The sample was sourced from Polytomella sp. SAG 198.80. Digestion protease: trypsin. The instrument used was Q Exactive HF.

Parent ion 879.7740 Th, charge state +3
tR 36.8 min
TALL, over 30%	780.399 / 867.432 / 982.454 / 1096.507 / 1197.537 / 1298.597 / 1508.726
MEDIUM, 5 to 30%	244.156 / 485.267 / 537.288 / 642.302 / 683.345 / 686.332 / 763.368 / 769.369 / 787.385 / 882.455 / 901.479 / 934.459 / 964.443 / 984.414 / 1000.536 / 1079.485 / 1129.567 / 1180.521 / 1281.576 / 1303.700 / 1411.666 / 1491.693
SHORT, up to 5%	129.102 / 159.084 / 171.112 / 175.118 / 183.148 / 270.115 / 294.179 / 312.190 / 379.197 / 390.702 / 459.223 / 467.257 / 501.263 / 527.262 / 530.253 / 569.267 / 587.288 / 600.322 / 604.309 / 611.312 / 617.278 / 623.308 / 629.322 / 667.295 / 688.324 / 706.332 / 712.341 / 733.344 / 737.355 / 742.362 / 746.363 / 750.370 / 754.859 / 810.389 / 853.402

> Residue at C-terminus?
Arginine, written R.

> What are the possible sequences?
VAAGSSGVGTITQPLTTNDSPPTYFR, probability 0.99

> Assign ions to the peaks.
171.112 -> b2; 175.118 -> y1; 294.179 -> internal PLT-H2O; 312.190 -> internal PLT; 390.702 -> y6++; 459.223 -> internal PPTY; 530.253 -> b7; 569.267 -> y4-NH3; 611.312 -> b8-H2O; 629.322 -> b8; 642.302 -> internal PLTTND; 683.345 -> y5; 686.332 -> b9; 706.332 -> y12++; 746.363 -> y13-NH3++; 754.859 -> y13++; 763.368 -> y6-NH3; 769.369 -> b10-H2O; 780.399 -> y6; 787.385 -> b10; 810.389 -> y14-NH3++; 867.432 -> y7; 882.455 -> b11-H2O; 964.443 -> y8-H2O; 982.454 -> y8; 1079.485 -> y9-NH3; 1096.507 -> y9; 1129.567 -> b13; 1180.521 -> y10-NH3; 1197.537 -> y10; 1281.576 -> y11-NH3; 1298.597 -> y11; 1411.666 -> y12; 1491.693 -> y13-NH3; 1508.726 -> y13

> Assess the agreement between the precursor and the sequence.
Since the calculated m/z is 879.7767, the error works out to -3.0 ppm.